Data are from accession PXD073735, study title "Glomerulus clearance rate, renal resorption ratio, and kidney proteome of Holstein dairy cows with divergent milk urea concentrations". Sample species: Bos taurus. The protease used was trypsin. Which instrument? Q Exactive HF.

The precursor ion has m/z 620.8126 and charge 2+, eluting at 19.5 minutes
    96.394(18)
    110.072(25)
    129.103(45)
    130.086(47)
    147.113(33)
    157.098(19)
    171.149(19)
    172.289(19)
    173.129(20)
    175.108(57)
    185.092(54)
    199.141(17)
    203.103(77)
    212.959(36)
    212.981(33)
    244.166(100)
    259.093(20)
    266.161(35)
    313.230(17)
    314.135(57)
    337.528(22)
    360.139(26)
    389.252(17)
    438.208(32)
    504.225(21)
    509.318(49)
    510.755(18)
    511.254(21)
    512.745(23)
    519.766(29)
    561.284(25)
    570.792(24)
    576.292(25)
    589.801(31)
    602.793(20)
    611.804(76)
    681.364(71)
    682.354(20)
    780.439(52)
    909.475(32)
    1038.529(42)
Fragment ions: {"y1": 147.11, "y2": 244.17, "y4": 509.32, "y6": 681.36, "y7": 780.44, "y8": 909.48, "y9": 1038.53, "y9++": 519.77, "b2": 203.10, "y1-H2O": 129.10, "y1-NH3": 130.09, "y9-H2O++": 510.76, "y9-NH3++": 511.25, "y10-H2O++": 561.28, "b2-H2O": 185.09, "b3-H2O": 314.14, "a2": 175.11, "p-H2O++": 611.80, "int VG": 157.10, "int EE": 259.09, "int HK": 266.16, "int TEE": 360.14, "int GDHK": 438.21, "H immonium": 110.07}
Interpretation: TTEEVGDHKPK
Probability: 99%
Could also be: none
PTMs: none | Calculated mass: 1239.6095 Da | Mass error: +0.9 ppm | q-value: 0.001 | Protein: Na(+)/H(+) exchange regulatory cofactor NHE-RF3 (PDZK1, Q3T0X8) | Neutral mass: 1239.611 Da | Order taken from the database: G6-D7, H8-K9